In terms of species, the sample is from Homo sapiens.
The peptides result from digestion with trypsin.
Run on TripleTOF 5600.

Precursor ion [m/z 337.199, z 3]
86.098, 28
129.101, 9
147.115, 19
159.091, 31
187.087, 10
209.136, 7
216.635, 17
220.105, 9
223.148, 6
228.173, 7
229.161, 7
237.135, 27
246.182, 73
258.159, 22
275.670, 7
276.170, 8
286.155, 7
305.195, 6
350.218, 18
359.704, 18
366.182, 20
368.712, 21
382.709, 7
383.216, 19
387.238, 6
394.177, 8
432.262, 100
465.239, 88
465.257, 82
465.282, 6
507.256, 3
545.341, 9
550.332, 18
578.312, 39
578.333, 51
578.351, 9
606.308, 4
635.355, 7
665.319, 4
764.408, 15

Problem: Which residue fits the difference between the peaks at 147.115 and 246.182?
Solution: With a residue mass of 99.068, valine (V) matches the gap of 99.067.

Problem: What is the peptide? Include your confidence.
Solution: VHLDLWVK
Conf.: 99%

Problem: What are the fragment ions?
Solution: y3+ at 432.262; b4+ at 465.239; y2+ at 246.182; b5+ at 578.333; imm W at 159.091; imm L/I at 86.098; b2+ at 237.135; int. WV-CO at 258.159; y1+ at 147.115; b3+ at 350.218; y3++ at 216.635; b6+ at 764.408; y1-H2O+ at 129.101; y4+ at 545.341; a2+ at 209.136; y2-H2O+ at 228.173; b6++ at 382.709; int. WV at 286.155; y6++ at 387.238